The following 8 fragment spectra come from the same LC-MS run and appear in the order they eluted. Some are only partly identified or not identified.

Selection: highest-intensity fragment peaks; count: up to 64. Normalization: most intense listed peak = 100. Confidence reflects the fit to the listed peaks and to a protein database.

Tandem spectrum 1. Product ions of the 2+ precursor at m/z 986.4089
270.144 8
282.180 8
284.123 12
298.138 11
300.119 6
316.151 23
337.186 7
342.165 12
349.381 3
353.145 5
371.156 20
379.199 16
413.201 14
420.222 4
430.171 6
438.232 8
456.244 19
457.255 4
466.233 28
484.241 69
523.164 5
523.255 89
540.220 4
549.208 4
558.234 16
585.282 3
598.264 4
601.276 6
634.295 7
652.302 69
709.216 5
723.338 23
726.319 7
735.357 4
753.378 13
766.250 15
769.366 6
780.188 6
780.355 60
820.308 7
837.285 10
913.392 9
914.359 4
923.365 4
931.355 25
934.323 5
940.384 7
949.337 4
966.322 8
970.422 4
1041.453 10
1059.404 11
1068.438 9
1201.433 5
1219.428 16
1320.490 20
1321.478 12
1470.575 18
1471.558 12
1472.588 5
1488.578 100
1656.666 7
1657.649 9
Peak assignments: [(379.199, "y3 +MTK"), (466.233, "y4 +S"), (523.255, "y5 +G"), (652.302, "y6 +E"), (723.338, "y7 +A"), (780.355, "y8 +G"), (931.355, "y9 +C[+47.9847]"), (1059.404, "y11 +GA"), (1219.428, "y12 +C[+57.0215]"), (1320.490, "y13 +T"), (1488.578, "y15 +PA"), (1656.666, "y17 +PA"), (316.151, "b3 +ISD"), (413.201, "b4 +P"), (484.241, "b5 +A"), (753.378, "b8 +PAT"), (913.392, "b9 +C[+57.0215]"), (970.422, "b10 +G"), (1041.453, "b11 +A"), (634.295, "y6-H2O"), (1201.433, "y12-H2O"), (1470.575, "y15-H2O"), (1471.558, "y15-NH3"), (820.308, "y17-NH3++"), (298.138, "b3-H2O"), (735.357, "b8-H2O"), (456.244, "a5"), (270.144, "internal-PAT"), (284.123, "internal-DPA"), (300.119, "internal-SDP"), (337.186, "internal-PAPA"), (371.156, "internal-SDPA"), (438.232, "internal-PAPAT"), (558.234, "internal-PATC[+57.0215]GA"), (598.264, "internal-PAPATC[+57.0215]")]
First choice: ISDPAPATC[+57.0215]GAC[+47.9847]GAEGSMTK
Confidence in the match: 90%
Close rivals: none found
Protein's organism: Myxococcus xanthus

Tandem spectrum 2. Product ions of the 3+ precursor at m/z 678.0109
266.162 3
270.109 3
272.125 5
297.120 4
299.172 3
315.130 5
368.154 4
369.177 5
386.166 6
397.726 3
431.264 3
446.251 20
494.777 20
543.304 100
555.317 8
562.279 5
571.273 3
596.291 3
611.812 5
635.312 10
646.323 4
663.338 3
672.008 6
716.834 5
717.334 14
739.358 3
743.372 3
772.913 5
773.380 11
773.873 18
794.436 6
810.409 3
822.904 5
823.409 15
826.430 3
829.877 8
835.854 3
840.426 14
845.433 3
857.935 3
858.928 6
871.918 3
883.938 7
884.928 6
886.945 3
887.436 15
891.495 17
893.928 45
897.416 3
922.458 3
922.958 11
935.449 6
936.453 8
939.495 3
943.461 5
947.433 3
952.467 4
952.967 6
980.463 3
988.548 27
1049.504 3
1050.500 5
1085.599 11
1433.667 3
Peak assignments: none
First choice: unidentified

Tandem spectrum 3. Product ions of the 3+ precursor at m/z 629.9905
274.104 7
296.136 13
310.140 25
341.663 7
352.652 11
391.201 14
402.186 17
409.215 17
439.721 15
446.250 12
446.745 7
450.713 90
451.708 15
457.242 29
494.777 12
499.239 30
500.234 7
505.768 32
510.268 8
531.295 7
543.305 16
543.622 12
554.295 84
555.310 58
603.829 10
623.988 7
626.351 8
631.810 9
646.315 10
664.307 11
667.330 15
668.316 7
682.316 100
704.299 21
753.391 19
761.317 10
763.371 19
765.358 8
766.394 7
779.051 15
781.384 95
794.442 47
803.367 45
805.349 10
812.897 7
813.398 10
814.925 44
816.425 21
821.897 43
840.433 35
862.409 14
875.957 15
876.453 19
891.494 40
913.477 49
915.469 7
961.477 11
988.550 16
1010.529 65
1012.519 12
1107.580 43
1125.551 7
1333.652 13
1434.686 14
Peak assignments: none
First choice: no peptide assigned

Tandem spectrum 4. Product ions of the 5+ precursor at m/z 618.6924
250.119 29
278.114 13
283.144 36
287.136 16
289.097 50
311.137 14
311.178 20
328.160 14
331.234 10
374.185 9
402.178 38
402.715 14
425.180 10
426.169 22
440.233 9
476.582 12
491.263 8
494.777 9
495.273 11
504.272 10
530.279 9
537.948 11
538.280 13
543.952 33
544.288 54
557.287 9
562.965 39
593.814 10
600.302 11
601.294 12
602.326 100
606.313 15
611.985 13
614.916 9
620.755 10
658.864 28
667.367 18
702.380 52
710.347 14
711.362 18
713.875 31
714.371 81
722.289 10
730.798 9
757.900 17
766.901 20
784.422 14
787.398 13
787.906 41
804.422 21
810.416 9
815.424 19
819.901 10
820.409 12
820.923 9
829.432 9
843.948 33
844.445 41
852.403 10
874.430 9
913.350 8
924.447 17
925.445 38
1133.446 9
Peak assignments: [(440.233, "y4"), (667.367, "y6 +NL"), (804.422, "y7 +H"), (402.715, "y7++"), (494.777, "y9++ +AI"), (602.326, "y11++ +SQ"), (658.864, "y12++ +I"), (702.380, "y13++ +S"), (766.901, "y14++ +E"), (815.424, "y15++ +P"), (543.952, "y15+++"), (843.948, "y16++ +G"), (562.965, "y16+++"), (328.160, "b3 +NNV"), (620.755, "b12++"), (730.798, "b14++ +YG"), (787.398, "y7-NH3"), (593.814, "y11-NH3++"), (757.900, "y14-H2O++"), (311.137, "b3-NH3"), (425.180, "b4-H2O"), (426.169, "b4-NH3"), (722.289, "b14-NH3++"), (287.136, "internal-SQA"), (544.288, "y15+++ 13C"), (844.445, "y16++ 13C")]
First choice: NNVN[+0.9840]C[+57.0215]TAHAGEAYGPESISQAIHNLGAHR
Confidence in the match: 55%
Close rivals: NNVNC[+57.0215]TAHAGEAYGPESISQAIHNLGAHR via the M+1 peak (10%); NN[+0.9840]VNC[+57.0215]TAHAGEAYGPESISQAIHNLGAHR (5%); N[+0.9840]NVNC[+57.0215]TAHAGEAYGPESISQAIHNLGAHR (5%)

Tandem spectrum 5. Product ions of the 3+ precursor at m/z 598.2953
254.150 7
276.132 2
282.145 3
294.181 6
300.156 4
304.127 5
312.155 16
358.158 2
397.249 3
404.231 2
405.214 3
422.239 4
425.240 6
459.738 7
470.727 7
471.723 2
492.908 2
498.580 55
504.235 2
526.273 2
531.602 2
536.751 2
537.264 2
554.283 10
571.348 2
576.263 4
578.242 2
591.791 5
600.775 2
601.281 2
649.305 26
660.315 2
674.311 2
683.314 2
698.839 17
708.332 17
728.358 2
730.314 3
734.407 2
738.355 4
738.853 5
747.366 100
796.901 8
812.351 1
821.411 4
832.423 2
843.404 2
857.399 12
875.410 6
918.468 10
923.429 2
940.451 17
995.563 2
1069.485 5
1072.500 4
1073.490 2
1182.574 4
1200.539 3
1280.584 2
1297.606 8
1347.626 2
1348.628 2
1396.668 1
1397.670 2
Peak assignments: none
First choice: not identified

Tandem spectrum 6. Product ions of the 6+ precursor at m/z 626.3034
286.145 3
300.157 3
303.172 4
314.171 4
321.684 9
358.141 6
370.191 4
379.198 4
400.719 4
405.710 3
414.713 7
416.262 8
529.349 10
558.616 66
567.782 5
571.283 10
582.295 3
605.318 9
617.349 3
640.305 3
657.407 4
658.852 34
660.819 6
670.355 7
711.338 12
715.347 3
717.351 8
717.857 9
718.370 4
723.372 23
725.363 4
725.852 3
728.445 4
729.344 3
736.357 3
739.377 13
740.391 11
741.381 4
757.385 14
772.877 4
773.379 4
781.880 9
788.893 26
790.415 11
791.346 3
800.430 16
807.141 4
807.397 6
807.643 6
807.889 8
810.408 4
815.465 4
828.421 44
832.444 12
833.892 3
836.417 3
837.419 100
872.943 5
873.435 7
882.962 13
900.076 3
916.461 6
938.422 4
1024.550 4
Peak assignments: [(303.172, "y2 +QR"), (416.262, "y3 +L"), (529.349, "y4 +L"), (657.407, "y5 +Q"), (728.445, "y6 +A"), (567.782, "y10++"), (660.819, "y12++ +GE"), (717.351, "y13++ +L"), (781.880, "y14++ +E"), (314.171, "b3 +AIE"), (772.877, "y14-H2O++"), (773.379, "y14-NH3++"), (717.857, "y13++ 13C")]
First choice: AIEVDPTEAEAHRDAALC[+57.0215]QLELGEPEAAAQLLQR + a calcium ion in place of two protons (+37.947 Da) (site open)
Confidence in the match: 40%
Close rivals: none found

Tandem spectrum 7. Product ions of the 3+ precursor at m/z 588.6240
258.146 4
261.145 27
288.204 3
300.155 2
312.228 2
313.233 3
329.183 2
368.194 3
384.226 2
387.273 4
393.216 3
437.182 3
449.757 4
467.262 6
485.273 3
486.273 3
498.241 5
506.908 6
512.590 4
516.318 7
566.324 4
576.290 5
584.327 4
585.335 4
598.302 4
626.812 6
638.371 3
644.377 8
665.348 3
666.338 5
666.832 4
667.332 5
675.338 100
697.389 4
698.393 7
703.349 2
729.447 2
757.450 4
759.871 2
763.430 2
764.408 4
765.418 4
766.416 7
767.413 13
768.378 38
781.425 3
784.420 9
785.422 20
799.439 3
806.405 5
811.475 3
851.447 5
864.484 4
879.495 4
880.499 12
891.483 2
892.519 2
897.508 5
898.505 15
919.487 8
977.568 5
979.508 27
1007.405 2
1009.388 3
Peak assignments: [(288.204, "y2 +IR"), (387.273, "y3 +V"), (516.318, "y4 +E"), (644.377, "y5 +Q"), (757.450, "y6 +I"), (576.290, "y9++ +NE[+21.9819]E"), (626.812, "y10++ +T"), (675.338, "y11++ +P"), (768.378, "y12++ +W"), (512.590, "y12+++"), (1007.405, "b8"), (666.338, "y11-H2O++"), (666.832, "y11-NH3++"), (759.871, "y12-NH3++"), (667.332, "y11-NH3++ 13C")]
First choice: DIWPTNEEIQEVIR and a sodium ion in place of a proton (+21.982 Da), position not fixed by the fragments
Confidence in the match: 90%
Close rivals: none found
Protein's organism: Myxococcus xanthus

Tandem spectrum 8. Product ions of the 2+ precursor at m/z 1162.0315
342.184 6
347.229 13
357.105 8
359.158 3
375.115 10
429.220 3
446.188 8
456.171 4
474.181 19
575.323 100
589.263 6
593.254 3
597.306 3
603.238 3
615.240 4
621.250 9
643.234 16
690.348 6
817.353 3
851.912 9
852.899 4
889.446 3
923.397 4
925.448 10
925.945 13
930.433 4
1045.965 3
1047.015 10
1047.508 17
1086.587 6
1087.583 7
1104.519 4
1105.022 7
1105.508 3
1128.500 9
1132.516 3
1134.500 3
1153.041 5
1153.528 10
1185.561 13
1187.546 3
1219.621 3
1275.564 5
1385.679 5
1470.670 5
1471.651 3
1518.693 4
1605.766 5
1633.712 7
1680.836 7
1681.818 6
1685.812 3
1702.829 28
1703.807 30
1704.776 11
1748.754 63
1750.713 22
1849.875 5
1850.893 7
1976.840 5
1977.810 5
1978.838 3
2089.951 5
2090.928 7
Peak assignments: none
First choice: no reliable match

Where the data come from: Biological source: Myxococcus xanthus DK 1622. The study asks how the phosphorylated single-domain response regulator EpsW activates exopolysaccharide biosynthesis in Myxococcus xanthus. It compares whole-cell proteomes of an epsW deletion mutant and wild type, and uses MiniTurbo proximity labelling (mTurbo-EpsW versus an sfGFP-mTurbo control) in wild type, difE and difD difG mutant backgrounds to find EpsW interaction partners. Cells grown exponentially in 1% CTT broth; whole-cell SLS lysis, trypsin digest and DIA, or biotin labelling, streptavidin pull-down and on-bead digest with DDA; nanoLC C18, Orbitrap Exploris 480, HCD. The sample: strain: DK1622 background; material: cells. Protease used: trypsin. For these measurements the instrument was Orbitrap Exploris 480 and fragmentation was done by HCD.